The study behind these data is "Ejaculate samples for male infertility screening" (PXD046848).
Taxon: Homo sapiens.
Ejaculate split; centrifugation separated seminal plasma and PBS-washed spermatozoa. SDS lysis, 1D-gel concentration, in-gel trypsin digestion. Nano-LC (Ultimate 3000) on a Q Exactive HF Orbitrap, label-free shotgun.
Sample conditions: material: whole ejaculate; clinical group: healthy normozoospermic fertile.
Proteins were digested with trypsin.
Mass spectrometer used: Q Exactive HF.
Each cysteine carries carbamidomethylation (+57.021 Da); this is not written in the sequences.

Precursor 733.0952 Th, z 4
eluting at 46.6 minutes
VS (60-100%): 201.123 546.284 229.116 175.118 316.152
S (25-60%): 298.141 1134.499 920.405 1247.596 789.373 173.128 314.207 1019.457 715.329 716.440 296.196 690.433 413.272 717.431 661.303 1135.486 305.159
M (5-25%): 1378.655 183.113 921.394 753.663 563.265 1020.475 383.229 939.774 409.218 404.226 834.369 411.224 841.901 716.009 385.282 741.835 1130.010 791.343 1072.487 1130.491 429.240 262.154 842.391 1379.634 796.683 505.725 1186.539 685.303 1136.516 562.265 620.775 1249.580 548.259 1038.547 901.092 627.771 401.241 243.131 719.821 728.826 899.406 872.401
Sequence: IDSLLEN[Deamidated]DRQQTHMLDVMQDHFSR
Reliability: 80%
Other candidates: IDSLLENDRQQ[Deamidated]THMLDVMQDHFSR [5%]; IDSLLENDRQ[Deamidated]QTHMLDVMQDHFSR [5%]
The peaks do not settle the modification site.
Protein match: Clusterin (CLU, P10909)
Residues: 159-182
Peak annotations for the first candidate: 175.118 is y(1), 201.123 is a(2), 229.116 is b(2), 262.154 is y(2), 296.196 is internal SLL-H2O, 298.141 is b(3)-H2O, 314.207 is internal SLL, 316.152 is b(3), 401.241 is a(4), 409.218 is y(3), 411.224 is b(4)-H2O, 429.240 is b(4), 546.284 is y(4), 661.303 is y(5), 715.329 is y(17)+++, 728.826 is prec-NH3++++, 753.663 is y(18)+++, 789.373 is y(6), 796.683 is y(19)+++, 834.369 is y(20)+++, 841.901 is b(14)++, 901.092 is y(22)+++, 920.405 is y(7), 1019.457 is y(8), 1072.487 is y(17)++, 1130.010 is y(18)++, 1134.499 is y(9), 1247.596 is y(10)